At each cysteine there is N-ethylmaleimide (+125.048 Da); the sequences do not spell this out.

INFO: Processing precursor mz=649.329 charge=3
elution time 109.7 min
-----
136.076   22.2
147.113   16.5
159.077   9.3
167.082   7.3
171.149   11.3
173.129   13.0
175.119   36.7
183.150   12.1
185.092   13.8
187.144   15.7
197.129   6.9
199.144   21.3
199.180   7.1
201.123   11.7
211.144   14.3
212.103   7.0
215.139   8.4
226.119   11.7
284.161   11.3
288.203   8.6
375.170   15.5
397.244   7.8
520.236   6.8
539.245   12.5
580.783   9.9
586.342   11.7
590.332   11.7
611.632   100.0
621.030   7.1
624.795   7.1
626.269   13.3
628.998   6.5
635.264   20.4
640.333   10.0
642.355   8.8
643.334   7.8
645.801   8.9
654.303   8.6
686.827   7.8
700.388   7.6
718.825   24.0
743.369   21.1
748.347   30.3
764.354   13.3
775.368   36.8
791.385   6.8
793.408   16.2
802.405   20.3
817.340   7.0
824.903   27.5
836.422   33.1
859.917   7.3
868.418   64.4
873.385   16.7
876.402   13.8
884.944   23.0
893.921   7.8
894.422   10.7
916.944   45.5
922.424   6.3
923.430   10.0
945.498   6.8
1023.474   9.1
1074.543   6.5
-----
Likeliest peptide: IPSVLEM[Oxidation]SRDPDTLSNR
ID confidence: confident, 99%
Mods: oxidation on M7; Calculated mass: 1944.9575 Da; Bond coverage: 10 of 16; Protein's organism: Drosophila melanogaster
Peak identities: 175.119 = y1, 183.150 = a2, 211.144 = b2, 284.161 = int(PSV), 397.244 = b4, 580.783 = y10++, 590.332 = y5, 611.632 = y16+++, 654.303 = y11++, 686.827 = y12-CH4SO++, 718.825 = y12++, 743.369 = y13-CH4SO++, 775.368 = y13++, 802.405 = y7, 824.903 = y14++, 836.422 = y15-CH4SO++, 868.418 = y15++, 884.944 = y16-CH4SO++, 916.944 = y16++

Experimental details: Taxonomy: Drosophila melanogaster. The sample: strain: S2R+; material: cells; genotype: control knockdown (lacZ dsRNA). Proteins were digested with trypsin. Mass spectrometer Q Exactive Plus, fragmentation HCD.